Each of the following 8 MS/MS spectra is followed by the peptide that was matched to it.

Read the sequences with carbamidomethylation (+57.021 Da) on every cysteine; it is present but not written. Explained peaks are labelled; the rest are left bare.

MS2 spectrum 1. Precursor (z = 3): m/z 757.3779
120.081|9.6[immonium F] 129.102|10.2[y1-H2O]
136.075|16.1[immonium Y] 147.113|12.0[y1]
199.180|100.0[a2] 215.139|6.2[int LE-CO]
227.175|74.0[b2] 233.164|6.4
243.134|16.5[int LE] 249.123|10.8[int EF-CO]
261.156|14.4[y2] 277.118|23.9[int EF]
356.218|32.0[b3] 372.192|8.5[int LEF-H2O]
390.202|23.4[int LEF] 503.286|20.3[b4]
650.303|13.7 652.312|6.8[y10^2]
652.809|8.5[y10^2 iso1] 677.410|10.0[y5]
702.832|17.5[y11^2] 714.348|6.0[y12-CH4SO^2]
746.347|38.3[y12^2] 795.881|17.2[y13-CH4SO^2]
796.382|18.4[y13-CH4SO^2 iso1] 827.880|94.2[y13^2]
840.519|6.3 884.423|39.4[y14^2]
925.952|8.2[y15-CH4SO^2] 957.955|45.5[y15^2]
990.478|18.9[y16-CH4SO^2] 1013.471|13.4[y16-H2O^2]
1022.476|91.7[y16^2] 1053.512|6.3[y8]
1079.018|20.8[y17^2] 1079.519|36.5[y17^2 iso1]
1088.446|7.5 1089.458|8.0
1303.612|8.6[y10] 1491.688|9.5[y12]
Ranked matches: {"ILEFLYSTSYNM[Oxidation]DRFINK": "high, 99%"}
Calculated mass: 2269.1089 Da
Protein's organism: Homo sapiens

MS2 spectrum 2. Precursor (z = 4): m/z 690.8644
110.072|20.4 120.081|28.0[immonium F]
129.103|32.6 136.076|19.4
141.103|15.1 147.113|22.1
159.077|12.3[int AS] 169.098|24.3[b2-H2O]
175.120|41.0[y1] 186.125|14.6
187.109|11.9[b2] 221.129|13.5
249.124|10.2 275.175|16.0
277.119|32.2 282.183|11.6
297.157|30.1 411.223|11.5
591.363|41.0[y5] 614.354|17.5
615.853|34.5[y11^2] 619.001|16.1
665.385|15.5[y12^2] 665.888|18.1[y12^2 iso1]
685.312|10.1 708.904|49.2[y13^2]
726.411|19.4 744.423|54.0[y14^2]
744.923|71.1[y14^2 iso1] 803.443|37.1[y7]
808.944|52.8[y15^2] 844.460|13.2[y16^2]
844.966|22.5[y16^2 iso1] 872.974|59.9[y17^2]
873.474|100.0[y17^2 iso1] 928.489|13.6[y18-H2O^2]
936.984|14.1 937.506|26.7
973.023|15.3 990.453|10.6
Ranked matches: {"VSTRTSSPAQ[Deamidated]GAEASVSALRPDLGFVR": "fairly high, 95%"}
Calculated mass: 2759.4202 Da
Protein's organism: Homo sapiens

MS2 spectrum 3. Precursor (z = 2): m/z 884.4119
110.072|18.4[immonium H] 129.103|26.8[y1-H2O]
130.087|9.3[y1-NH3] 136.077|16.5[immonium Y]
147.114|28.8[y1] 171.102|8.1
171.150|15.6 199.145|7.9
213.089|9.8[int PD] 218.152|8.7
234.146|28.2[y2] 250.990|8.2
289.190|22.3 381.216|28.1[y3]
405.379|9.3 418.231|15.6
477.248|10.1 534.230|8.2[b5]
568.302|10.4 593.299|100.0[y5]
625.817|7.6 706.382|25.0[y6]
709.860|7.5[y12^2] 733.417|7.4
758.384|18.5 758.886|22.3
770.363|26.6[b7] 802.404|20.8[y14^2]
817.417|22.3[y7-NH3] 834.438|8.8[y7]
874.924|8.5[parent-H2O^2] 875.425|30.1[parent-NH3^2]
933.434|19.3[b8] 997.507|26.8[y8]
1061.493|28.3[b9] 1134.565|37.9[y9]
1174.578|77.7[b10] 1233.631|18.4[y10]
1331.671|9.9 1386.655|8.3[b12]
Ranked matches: {"YGQGQVHYQLPDFSK as its M+1 isotope": "fairly high, 90%"}
Calculated mass: 1765.8424 Da
Protein's organism: Homo sapiens

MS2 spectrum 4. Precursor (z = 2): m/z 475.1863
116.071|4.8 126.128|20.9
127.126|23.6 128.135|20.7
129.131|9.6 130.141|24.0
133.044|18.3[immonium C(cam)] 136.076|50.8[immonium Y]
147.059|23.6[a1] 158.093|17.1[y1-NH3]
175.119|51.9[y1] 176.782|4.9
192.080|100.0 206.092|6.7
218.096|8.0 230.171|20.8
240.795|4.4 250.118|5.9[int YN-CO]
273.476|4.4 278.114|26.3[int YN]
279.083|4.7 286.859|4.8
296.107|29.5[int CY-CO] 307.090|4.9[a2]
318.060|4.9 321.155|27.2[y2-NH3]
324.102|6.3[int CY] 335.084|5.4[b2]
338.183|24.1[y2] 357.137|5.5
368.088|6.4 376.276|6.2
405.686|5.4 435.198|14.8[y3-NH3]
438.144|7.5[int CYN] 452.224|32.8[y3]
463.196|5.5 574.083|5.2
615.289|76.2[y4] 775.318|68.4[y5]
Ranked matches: {"[Carbamyl]-MCYNYR": "high, 99%"}
Calculated mass: 948.3582 Da
Protein's organism: Homo sapiens

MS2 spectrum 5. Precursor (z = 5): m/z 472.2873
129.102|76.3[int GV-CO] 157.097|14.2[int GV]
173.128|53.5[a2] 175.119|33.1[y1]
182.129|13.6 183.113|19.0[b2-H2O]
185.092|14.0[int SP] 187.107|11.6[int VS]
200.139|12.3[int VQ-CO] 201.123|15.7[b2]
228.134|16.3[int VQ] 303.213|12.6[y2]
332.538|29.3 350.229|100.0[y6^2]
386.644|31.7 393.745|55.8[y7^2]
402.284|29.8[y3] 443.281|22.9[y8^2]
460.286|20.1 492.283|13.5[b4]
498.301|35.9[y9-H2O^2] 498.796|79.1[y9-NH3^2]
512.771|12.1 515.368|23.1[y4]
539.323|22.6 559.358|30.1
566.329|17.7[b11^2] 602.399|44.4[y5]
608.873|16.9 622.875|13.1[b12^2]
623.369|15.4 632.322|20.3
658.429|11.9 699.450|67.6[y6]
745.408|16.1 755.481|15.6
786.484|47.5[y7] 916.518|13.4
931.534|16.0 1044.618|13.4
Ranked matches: {"SLKYGKLGQGVLVQVSPSLVKR as its M+1 isotope": "fairly high, 90%"}
Calculated mass: 2355.4002 Da
Protein's organism: Homo sapiens

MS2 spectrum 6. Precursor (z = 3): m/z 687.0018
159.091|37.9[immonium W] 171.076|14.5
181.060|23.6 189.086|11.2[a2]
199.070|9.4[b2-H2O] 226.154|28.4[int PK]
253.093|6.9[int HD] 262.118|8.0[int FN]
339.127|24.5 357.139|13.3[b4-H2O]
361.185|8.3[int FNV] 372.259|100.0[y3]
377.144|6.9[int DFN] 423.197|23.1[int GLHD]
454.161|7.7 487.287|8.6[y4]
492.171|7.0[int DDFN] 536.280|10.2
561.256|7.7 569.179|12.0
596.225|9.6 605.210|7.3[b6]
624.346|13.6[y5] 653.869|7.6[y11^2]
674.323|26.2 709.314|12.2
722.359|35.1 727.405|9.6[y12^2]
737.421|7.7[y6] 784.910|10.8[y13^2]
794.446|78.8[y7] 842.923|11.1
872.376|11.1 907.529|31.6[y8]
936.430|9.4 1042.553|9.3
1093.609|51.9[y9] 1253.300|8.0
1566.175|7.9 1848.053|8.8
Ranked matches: {"ESGTDDFNVWIGLHDPKK as its M+1 isotope": "fairly high, 90%"}
Calculated mass: 2056.9854 Da
Protein's organism: Homo sapiens

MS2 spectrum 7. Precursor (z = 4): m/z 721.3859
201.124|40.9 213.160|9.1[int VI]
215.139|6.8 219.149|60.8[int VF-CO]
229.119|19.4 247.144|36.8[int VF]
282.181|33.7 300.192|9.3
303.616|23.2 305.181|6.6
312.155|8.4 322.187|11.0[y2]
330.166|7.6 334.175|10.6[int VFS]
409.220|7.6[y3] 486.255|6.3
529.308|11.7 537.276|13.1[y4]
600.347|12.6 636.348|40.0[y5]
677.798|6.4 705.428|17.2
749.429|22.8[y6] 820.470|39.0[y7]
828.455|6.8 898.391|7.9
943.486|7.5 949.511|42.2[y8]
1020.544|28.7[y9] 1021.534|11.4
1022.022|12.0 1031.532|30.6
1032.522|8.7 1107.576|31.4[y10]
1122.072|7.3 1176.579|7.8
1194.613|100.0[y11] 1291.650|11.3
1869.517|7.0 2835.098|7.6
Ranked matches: {"[Carbamyl]-EDYSPLIRVIGRVFSSAEALVQSFR": "fairly high, 90%"}
Calculated mass: 2881.5086 Da
Protein's organism: Homo sapiens

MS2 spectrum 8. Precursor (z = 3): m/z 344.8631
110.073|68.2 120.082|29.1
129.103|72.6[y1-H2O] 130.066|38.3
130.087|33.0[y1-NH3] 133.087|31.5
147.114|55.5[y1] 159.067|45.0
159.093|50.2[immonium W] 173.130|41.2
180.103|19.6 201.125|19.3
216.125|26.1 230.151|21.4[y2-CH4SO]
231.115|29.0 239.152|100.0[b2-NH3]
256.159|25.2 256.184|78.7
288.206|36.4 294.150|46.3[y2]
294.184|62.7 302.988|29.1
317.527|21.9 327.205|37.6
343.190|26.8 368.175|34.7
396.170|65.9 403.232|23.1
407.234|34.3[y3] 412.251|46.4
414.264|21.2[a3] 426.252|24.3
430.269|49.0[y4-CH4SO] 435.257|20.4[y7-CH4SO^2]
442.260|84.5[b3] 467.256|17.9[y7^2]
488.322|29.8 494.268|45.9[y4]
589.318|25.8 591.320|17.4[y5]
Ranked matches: {"VRWPSLM[Oxidation]K": "high, 99%"}
Calculated mass: 1031.5586 Da
Protein's organism: Homo sapiens

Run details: The material is from Homo sapiens. Proteolysis: trypsin. Which fragmentation method? HCD.